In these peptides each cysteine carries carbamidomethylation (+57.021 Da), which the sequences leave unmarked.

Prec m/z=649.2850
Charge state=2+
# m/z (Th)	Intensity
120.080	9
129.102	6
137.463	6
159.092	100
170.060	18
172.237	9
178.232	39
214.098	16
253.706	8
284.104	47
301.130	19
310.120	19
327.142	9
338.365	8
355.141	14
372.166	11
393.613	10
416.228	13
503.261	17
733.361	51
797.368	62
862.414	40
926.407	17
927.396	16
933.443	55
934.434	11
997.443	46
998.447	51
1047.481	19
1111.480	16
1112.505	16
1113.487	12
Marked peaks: 416.228 (y(4)); 503.261 (y(5) +S); 797.368 (y(7) +FM[+15.9949]); 926.407 (y(8) +E); 997.443 (y(9) +A); 1111.480 (y(10) +N); 301.130 (b(2) +WN); 372.166 (b(3) +A); 733.361 (y(7)-CH4SO); 933.443 (y(9)-CH4SO); 284.104 (b(2)-NH3); 355.141 (b(3)-NH3); 120.080 (F immonium); 159.092 (W immonium); 998.447 (y(9)+i)
Candidate peptides:
* WNAEFM[+15.9949]SPSGR, 0.99
PTMs: oxidation on M6 | Elemental formula: C56H80N16O18S | Calculated mass: 1296.5557 Da | Precursor error: -0.2 ppm | Intensity explained: 67% | Bond coverage: 6 of 10 | Neutral mass: 1296.555 Da | Order not fixed by the main ion series: F5-M6, P8-R11

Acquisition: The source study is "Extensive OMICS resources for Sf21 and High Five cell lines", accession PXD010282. Organisms in this study: Spodoptera frugiperda and Trichoplusia ni. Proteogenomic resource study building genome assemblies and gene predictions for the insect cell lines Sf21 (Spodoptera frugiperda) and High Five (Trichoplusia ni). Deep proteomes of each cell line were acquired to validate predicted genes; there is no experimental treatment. The sample: strain: High Five; material: cells; extract: tryptic peptides, high pH reversed-phase prefractionated; method: MaxQuant Andromeda peak list, HCD FTMS. Proteolysis was carried out with trypsin. Peaks come from MaxQuant's processed lists, in which most multiply charged fragments are given as 1+.